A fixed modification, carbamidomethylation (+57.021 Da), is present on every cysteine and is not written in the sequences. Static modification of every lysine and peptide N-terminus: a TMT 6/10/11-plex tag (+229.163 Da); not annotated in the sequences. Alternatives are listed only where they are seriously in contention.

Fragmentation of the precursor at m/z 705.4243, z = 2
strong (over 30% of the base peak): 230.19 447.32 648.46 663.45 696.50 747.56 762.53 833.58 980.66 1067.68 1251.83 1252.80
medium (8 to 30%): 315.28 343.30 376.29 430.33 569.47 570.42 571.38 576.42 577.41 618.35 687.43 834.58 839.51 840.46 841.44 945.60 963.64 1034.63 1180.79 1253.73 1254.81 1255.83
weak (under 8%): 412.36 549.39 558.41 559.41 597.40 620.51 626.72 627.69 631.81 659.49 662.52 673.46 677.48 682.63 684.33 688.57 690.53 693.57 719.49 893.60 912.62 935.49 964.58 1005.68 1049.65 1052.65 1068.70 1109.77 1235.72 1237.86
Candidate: ISFAVSEAK (99%)
Modifications: only the fixed ones; Chemical formula: C59[13C]8H110N12[15N]2O18; Protein's organism: Homo sapiens; Order taken from the database: none
Ion assignments: {"a_1": 315.28, "b_1": 343.30, "y_1": 376.29, "b_2-H2O": 412.36, "b_2": 430.33, "y_2": 447.32, "a_3": 549.39, "y_3-H2O": 558.41, "y_3": 576.42, "b_3": 577.41, "a_4": 620.51, "b_4": 648.46, "y_4": 663.45, "precursor-H2O²⁺": 696.50, "a_5": 719.49, "b_5": 747.56, "y_5": 762.53, "y_6": 833.58, "b_6": 834.58, "b_7-H2O": 945.60, "b_7": 963.64, "b_7+i": 964.58, "y_7": 980.66, "b_8": 1034.63, "y_8-H2O": 1049.65, "y_8": 1067.68, "y_8+i": 1068.70}

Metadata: Organism of origin: Homo sapiens. The sample: run type: fraction series; strain: Jurkat; material: cells; health: T-cell acute lymphoblastic leukemia cell line; time: 4 hours; tmt channels: vehicle (DMSO) x3, ALV1 1 µM, ALV2 1 µM; fraction: 16. For digestion, trypsin was used. Mass spectrometer Orbitrap Fusion Lumos, fragmentation CID. MS2 resolution: low (0.5 m/z tolerance).